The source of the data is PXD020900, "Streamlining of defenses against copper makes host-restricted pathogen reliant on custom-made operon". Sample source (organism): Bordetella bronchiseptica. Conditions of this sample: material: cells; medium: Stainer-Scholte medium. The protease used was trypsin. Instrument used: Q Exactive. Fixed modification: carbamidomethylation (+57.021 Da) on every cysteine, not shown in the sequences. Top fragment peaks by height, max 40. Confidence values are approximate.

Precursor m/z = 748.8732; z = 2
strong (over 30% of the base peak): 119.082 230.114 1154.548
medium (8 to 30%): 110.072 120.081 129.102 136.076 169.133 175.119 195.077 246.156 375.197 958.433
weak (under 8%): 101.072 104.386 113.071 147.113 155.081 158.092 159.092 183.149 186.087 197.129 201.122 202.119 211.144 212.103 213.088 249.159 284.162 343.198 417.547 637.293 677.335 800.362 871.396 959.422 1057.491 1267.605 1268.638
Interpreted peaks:
175.119  y1 +R
246.156  y2 +A
375.197  y3 +E
637.293  y5 +FD
800.362  y6 +Y
871.396  y7 +A
958.433  y8 +S
1057.491  y9 +V
1154.548  y10 +P
230.114  b2 +TQ
343.198  b3 +L
158.092  y1-NH3
212.103  b2-H2O
213.088  b2-NH3
202.119  a2
169.133  internal PV-CO
183.149  internal LP-CO
197.129  internal PV
211.144  internal LP
284.162  internal PVS
101.072  Imm-Q
120.081  Imm-F
136.076  Imm-Y
Call: TQLPVSAYFDEAR (firm, 99%)
PTMs: none | Molecular formula: C67H101N17O22 | Calculated mass: 1495.7307 Da | Protein: Putrescine 2-hydroxylase (put2H, A0A0H3LKV3) | Organism: Bordetella bronchiseptica | Observed mass: 1495.732 Da | Order not fixed by the main ion series: T1-Q2, F9-D10